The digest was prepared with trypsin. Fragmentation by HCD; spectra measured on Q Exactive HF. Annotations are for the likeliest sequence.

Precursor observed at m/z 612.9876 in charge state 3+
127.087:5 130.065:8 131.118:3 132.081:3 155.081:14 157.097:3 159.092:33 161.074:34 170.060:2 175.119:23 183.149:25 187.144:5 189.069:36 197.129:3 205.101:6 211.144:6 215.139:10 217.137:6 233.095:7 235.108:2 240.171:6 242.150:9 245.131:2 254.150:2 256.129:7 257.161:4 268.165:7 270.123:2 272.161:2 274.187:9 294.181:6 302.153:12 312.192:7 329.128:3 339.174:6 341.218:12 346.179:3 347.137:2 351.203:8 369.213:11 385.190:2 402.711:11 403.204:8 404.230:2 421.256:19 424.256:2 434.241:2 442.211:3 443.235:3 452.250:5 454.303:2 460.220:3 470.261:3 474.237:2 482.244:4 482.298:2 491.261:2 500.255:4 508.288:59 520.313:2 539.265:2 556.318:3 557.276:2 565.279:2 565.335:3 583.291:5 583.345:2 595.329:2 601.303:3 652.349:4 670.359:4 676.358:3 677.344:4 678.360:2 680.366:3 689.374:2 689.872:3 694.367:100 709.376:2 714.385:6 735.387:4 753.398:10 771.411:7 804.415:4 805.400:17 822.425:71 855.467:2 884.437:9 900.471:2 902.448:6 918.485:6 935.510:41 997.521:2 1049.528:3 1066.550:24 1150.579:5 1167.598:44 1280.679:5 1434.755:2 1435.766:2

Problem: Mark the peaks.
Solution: 175.119 = y1+ +R | 274.187 = y2+ +V | 421.256 = y3+ +F | 508.288 = y4+ +S | 694.367 = y5+ +W | 822.425 = y6+ +Q | 935.510 = y7+ +L | 1066.550 = y8+ +M | 1167.598 = y9+ +T | 1280.679 = y10+ +I | 689.374 = y11++ +P | 1434.755 = y12+ +G | 189.069 = b2+ +GM | 302.153 = b3+ +L | 403.204 = b4+ +T | 460.220 = b5+ +G | 557.276 = b6+ +P | 670.359 = b7+ +I | 771.411 = b8+ +T | 902.448 = b9+ +M | 257.161 = y2-NH3+ | 404.230 = y3-NH3+ | 491.261 = y4-NH3+ | 676.358 = y5-H2O+ | 677.344 = y5-NH3+ | 339.174 = y5-NH3++ | 804.415 = y6-H2O+ | 805.400 = y6-NH3+ | 402.711 = y6-H2O++ | 918.485 = y7-NH3+ | 1049.528 = y8-NH3+ | 1150.579 = y9-NH3+ | 680.366 = y11-H2O++ | 385.190 = b4-H2O+ | 442.211 = b5-H2O+ | 539.265 = b6-H2O+ | 652.349 = b7-H2O+ | 753.398 = b8-H2O+ | 884.437 = b9-H2O+ | 997.521 = b10-H2O+ | 161.074 = a2+ | 127.087 = internal GP-CO | 155.081 = internal GP | 183.149 = internal PI-CO | 187.144 = internal LT-CO | 197.129 = internal LT-H2O | 205.101 = internal TM-CO | 211.144 = internal PI | 215.139 = internal LT | 217.137 = internal ML-CO | 233.095 = internal TM | 235.108 = internal SF | 242.150 = internal LQ | 245.131 = internal ML | 254.150 = internal LTG-H2O | 256.129 = internal TGP | 268.165 = internal GPI | 272.161 = internal LTG | 294.181 = internal PIT-H2O | 312.192 = internal PIT | 346.179 = internal MLT | 369.213 = internal LTGP | 443.235 = internal PITM | 474.237 = internal TMLQ | 556.318 = internal PITML | 159.092 = immonium W | 689.872 = y11++ iso1 | 1435.766 = y12+ iso1

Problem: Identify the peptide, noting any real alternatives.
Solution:
- GMLTGPITMLQWSFVR	firm, 99%

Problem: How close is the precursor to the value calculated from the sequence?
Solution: The theoretical m/z is 612.9882, which gives an error of -0.9 ppm.

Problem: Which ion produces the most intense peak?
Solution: The m/z 694.367 peak is y5+, meaning the last 5 residues (WSFVR), charge 1+.

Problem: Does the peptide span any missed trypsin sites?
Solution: None were missed.